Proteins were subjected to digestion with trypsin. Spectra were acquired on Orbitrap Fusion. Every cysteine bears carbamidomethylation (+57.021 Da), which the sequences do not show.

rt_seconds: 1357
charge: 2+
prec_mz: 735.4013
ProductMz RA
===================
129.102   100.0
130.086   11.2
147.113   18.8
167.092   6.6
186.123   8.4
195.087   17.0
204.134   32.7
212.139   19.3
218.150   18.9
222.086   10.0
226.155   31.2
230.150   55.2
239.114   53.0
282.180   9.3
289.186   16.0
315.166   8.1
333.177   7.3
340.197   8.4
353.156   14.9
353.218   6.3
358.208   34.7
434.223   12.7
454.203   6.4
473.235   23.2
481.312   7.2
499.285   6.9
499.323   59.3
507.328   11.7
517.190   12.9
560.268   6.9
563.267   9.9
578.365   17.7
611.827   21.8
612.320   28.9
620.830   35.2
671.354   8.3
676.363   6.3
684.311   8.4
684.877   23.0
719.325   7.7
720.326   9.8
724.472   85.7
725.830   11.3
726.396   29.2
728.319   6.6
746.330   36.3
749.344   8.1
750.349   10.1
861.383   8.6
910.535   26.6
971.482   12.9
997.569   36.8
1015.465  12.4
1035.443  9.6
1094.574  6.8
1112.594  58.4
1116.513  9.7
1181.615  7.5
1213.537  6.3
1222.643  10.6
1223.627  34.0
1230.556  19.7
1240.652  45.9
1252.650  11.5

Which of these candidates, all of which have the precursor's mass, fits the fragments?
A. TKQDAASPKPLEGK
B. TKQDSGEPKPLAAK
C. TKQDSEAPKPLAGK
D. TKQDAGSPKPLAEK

Answer B: TKQDSGEPKPLAAK. The b and y ion matches total 12 for A, 20 for B, 13 for C and 10 for D.

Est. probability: 0.99
Peak annotations: y1-H2O (129.10), y1-NH3 (130.09), y1 (147.11), b2-H2O (212.14), y2 (218.15), int PK (226.16), b2 (230.15), int PLA (282.18), y3 (289.19), b3-H2O (340.20), int PLAA (353.22), b3 (358.21), b4 (473.24), y10++ (499.29), y5 (499.32), int PKPLA (507.33), b5 (560.27), int PKPLAA (578.37), y12-H2O++ (611.83), y12-NH3++ (612.32), y12++ (620.83), y13-NH3++ (676.36), y13++ (684.88), y7 (724.47), precursor-H2O++ (726.40), b7-H2O (728.32), b7 (746.33), y9 (910.54), b9 (971.48), y10 (997.57), y11-H2O (1094.57), y11 (1112.59), b11 (1181.62), y12-H2O (1222.64), y12-NH3 (1223.63), y12 (1240.65), b12 (1252.65)